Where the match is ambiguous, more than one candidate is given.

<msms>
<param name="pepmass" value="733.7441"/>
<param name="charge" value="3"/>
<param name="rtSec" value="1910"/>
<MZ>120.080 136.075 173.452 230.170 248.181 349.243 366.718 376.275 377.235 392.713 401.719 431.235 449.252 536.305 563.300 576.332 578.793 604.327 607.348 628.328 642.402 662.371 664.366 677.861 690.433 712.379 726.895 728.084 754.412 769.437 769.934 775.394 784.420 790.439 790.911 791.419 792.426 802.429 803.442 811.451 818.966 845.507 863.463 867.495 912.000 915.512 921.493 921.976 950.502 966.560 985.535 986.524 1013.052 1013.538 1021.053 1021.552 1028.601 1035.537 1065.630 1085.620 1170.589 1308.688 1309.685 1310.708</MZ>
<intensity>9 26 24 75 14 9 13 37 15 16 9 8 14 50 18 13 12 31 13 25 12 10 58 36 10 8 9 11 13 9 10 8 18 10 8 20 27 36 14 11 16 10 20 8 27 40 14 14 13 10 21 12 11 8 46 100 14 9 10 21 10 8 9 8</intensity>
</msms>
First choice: unidentified
Observed mass: 2198.210 Da

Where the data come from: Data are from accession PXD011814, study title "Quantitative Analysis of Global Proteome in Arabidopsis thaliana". Sample: Arabidopsis thaliana. Sample conditions: material: seedling. Proteins were subjected to digestion with trypsin. Instrument and fragmentation method: Q Exactive, HCD.